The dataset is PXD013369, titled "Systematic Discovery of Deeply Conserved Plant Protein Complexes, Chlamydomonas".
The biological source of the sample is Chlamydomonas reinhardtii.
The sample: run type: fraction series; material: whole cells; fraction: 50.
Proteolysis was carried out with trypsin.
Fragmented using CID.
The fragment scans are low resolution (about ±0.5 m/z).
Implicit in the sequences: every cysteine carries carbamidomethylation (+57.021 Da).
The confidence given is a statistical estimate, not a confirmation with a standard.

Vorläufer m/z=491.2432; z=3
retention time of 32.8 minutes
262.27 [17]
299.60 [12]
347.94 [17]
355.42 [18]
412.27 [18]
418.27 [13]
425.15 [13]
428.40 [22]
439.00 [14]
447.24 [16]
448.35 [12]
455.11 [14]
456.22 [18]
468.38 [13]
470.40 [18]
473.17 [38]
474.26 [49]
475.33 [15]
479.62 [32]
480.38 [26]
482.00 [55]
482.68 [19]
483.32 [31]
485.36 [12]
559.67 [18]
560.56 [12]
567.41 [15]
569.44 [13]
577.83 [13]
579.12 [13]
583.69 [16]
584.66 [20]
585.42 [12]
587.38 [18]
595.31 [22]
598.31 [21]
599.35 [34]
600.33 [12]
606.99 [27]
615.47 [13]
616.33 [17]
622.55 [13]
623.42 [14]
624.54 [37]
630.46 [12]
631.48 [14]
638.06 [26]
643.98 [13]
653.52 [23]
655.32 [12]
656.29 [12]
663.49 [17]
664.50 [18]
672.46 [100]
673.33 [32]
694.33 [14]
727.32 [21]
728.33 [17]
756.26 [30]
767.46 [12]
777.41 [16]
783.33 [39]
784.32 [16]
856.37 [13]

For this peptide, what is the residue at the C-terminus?
K, lysine.

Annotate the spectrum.
412.27 [y_3], 598.31 [y_4], 727.32 [y_5], 856.37 [y_6], 587.38 [y_8²⁺], 643.98 [y_9²⁺], 672.46 [y_10²⁺], 616.33 [b_5], 599.35 [b_9²⁺], 663.49 [b_10²⁺ or y_10-H2O²⁺]

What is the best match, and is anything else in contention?
KGLWMEEWHQK [high, 99%]

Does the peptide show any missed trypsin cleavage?
1, located after K1.

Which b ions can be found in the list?
b5 and b9.